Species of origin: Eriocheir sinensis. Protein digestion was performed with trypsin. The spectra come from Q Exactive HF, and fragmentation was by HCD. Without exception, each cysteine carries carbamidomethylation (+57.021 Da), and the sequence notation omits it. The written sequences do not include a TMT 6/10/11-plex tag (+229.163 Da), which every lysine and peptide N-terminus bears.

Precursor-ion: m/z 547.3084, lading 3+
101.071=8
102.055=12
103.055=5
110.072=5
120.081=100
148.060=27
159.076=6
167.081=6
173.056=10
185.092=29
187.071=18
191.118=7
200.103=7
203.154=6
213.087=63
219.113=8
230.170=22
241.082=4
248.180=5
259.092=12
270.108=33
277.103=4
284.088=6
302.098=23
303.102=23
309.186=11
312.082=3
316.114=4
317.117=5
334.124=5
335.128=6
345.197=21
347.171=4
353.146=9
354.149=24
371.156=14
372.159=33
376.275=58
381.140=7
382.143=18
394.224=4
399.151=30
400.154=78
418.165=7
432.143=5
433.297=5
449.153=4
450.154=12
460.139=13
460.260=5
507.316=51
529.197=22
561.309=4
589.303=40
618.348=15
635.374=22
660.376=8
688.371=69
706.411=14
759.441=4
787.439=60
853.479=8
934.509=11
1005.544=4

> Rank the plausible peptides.
1) TEEVVFAQMK - 99%

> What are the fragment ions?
[(101.071, "imm Q"), (102.055, "imm E"), (120.081, "imm F"), (191.118, "internal FA-28"), (200.103, "internal AQ"), (219.113, "internal FA"), (230.170, "tag ion"), (241.082, "internal EE-18"), (259.092, "internal EE"), (345.197, "y4-17^2"), (347.171, "internal FAQ"), (376.275, "y1"), (394.224, "y8^3"), (460.260, "b2"), (507.316, "y2"), (561.309, "a3"), (589.303, "b3"), (618.348, "y3-17"), (635.374, "y3"), (660.376, "a4"), (688.371, "b4"), (706.411, "y4"), (759.441, "a5"), (787.439, "b5"), (853.479, "y5"), (934.509, "b6"), (1005.544, "b7")]